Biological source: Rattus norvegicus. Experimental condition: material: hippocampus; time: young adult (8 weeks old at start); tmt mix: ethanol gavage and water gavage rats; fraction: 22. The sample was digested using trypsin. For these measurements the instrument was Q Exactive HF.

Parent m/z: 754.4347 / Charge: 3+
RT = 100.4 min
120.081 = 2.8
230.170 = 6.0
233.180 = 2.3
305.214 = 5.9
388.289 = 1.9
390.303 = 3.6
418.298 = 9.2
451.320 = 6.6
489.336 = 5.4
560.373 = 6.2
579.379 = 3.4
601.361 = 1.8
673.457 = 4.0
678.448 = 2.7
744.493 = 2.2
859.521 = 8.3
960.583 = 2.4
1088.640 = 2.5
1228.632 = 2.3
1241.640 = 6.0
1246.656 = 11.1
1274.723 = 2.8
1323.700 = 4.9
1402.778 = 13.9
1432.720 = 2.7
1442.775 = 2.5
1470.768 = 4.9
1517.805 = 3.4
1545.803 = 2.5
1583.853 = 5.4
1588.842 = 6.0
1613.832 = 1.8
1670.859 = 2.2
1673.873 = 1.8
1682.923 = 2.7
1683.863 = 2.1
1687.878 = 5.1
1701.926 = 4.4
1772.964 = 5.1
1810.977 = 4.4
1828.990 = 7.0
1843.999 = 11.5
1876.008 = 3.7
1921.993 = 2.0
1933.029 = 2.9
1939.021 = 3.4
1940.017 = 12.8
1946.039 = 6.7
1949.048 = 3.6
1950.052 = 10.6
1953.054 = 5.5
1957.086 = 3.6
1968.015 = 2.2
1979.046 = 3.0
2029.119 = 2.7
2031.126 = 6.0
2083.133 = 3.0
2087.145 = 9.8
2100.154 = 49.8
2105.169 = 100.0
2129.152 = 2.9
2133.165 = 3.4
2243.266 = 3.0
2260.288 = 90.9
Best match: no confident match